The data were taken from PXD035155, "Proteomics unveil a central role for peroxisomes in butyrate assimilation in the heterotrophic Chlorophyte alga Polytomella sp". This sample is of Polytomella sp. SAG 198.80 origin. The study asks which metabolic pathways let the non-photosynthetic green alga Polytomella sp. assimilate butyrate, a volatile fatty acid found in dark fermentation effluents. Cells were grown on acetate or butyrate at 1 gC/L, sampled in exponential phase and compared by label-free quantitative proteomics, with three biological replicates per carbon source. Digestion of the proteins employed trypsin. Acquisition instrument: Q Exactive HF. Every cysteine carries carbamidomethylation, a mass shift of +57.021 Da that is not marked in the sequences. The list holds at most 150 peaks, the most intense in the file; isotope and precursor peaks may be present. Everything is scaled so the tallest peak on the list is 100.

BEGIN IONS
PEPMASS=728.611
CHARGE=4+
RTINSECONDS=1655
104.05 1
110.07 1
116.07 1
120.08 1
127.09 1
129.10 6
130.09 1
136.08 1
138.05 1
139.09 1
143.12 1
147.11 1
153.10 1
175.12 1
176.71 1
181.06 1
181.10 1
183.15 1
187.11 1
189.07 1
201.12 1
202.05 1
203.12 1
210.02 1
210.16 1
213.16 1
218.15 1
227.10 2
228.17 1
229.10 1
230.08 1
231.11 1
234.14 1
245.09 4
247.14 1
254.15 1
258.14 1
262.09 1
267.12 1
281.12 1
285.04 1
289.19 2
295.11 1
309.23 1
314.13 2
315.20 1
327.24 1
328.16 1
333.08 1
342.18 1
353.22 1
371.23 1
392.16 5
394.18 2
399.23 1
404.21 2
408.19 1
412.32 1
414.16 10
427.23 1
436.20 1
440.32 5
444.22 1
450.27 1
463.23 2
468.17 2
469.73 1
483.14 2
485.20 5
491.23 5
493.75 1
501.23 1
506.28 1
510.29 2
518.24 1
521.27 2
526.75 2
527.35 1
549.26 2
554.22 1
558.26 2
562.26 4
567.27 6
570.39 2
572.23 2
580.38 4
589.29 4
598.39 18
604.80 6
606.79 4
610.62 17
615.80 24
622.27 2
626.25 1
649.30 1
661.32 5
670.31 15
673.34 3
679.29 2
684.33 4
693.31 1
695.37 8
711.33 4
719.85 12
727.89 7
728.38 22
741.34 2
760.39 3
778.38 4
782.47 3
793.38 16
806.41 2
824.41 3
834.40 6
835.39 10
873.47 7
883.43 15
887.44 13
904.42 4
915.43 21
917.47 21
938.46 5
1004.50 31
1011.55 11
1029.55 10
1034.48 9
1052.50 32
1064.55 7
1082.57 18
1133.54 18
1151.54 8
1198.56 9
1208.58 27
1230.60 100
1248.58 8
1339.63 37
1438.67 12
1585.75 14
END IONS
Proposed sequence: KVVISAPSNDAPM[Oxidation]FVMGVNNEKYDAAK [99%]
Modified residues: oxidation on M13; Chemical formula: C127H203N33O41S2; Calculated monoisotopic mass: 2910.4256 Da; Matched intensity: 55%; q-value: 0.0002; Measured neutral mass: 2910.415 Da; Stretches of unproven order: K1-V2, P7-S8, N9-D10, P12-M13, G17-V18
Peak identities: 147.11 is y1 | 218.15 is y2 | 289.19 is y3 | 404.21 is y4 | 567.27 is y5 | 695.37 is y6 | 824.41 is y7 | 938.46 is y8 | 469.73 is y8(2+) | 1052.50 is y9 | 526.75 is y9(2+) | 1208.58 is y11 | 604.80 is y11(2+) | 1339.63 is y12 | 670.31 is y12(2+) | 1438.67 is y13 | 719.85 is y13(2+) | 1585.75 is y14 | 793.38 is y14(2+) | 915.43 is y16(2+) | 610.62 is y16(3+) | 228.17 is b2 | 327.24 is b3 | 440.32 is b4 | 527.35 is b5 | 598.39 is b6 | 782.47 is b8 | 1011.55 is b10 | 506.28 is b10(2+) | 1082.57 is b11 | 129.10 is y1-H2O | 130.09 is y1-NH3 | 201.12 is y2-NH3 | 549.26 is y5-H2O | 806.41 is y7-H2O | 1034.48 is y9-H2O | 518.24 is y9-NH3(2+) | 1133.54 is y10-H2O | 661.32 is y12-H2O(2+) | 711.33 is y13-NH3(2+) | 883.43 is y16-CH4SO(2+) | 210.16 is b2-H2O | 309.23 is b3-H2O | 580.38 is b6-H2O | 1064.55 is b11-H2O | 778.38 is b15-NH3(2+) | 412.32 is a4 | 570.39 is a6 | 189.07 is internal MG | 203.12 is internal VM-CO | 213.16 is internal VI | 230.08 is internal ND | 231.11 is internal VM | 245.09 is internal PM[Oxidation] | 247.14 is internal FV | 258.14 is internal EK | 267.12 is internal M[Oxidation]F-CO | 295.11 is internal M[Oxidation]F | 371.23 is internal VISA | 392.16 is internal PM[Oxidation]F | 394.18 is internal M[Oxidation]FV | 414.16 is internal PSND | 485.20 is internal PSNDA | 491.23 is internal PM[Oxidation]FV | 622.27 is internal PM[Oxidation]FVM | 104.05 is Imm-M | 120.08 is Imm-F | 136.08 is Imm-Y